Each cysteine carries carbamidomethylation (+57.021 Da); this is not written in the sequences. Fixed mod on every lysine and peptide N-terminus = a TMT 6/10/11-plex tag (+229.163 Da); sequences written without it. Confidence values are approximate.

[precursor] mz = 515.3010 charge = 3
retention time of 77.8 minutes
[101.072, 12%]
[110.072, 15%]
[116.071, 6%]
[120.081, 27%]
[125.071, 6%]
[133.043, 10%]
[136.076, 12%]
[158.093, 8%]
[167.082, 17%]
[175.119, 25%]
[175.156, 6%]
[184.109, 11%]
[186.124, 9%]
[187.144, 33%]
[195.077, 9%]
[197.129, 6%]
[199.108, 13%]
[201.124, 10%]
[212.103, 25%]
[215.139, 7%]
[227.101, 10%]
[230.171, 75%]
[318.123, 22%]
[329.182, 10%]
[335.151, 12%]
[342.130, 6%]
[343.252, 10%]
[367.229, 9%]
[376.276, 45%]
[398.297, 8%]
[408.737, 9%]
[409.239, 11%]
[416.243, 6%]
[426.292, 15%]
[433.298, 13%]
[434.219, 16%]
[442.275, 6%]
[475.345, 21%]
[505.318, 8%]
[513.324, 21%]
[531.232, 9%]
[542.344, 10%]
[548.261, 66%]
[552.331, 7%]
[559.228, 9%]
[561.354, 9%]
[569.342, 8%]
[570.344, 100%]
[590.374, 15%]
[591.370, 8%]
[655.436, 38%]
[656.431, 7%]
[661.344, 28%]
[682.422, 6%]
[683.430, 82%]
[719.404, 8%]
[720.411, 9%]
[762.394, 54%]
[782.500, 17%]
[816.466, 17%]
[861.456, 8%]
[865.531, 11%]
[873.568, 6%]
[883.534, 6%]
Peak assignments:
133.04  imm. C(cam)
158.09  y1-17
175.12  y1
187.14  internal TI-28
197.13  internal TI-18
201.12  internal VT
215.14  internal TI
230.17  cleaved tag
318.12  y2-17
329.18  internal TIN
335.15  y2
398.30  a2
426.29  b2
434.22  y3
513.32  b3
531.23  y4-17
548.26  y4
552.33  b4-18
570.34  b4
655.44  a5
661.34  y5
683.43  b5
762.39  y6
782.50  b6
861.46  y7
865.53  b7-18
Top candidate: PVSGLVTINVCR, 99%
Monoisotopic mass: 1542.8755 Da
Matched intensity: 61%
Cleavages seen: 10 of 11
Source protein: Pregnancy zone protein-like (PZP, A0ABI7YCX2)
Taxon: Felis catus
Observed mass: 1542.881 Da
Stretches of unproven order: P1-V2

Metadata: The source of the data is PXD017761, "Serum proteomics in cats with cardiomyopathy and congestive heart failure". Organism of origin: Felis catus. Recorded for this sample: material: serum. For digestion, trypsin was used. Measurements were performed with Q Exactive as the instrument.